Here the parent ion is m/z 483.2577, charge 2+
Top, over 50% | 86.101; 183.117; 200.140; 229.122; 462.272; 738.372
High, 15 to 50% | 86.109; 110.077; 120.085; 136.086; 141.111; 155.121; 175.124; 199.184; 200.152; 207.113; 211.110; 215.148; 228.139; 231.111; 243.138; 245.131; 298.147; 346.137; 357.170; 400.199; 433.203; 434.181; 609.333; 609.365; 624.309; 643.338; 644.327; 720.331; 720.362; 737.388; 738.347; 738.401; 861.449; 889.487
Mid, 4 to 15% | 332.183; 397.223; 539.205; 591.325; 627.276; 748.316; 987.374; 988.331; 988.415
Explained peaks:
- y1 +R, 175.124
- y4 +SLS, 462.272
- y5 +F, 609.333
- y6 +E, 738.372
- b2 +NL, 228.139
- b3 +E, 357.170
- y2-17, 245.131
- y5-18, 591.325
- y6-18, 720.362
- b2-17, 211.110
- a2, 200.140
Best match: NLEFSLSR (near certain)
Modifications: none
Precursor mass error: +3.2 ppm
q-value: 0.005
Neutral mass: 964.501 Da

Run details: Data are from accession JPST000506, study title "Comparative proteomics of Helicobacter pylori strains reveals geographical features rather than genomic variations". Experimental condition: organism: Helicobacter pylori. Digestion: trypsin.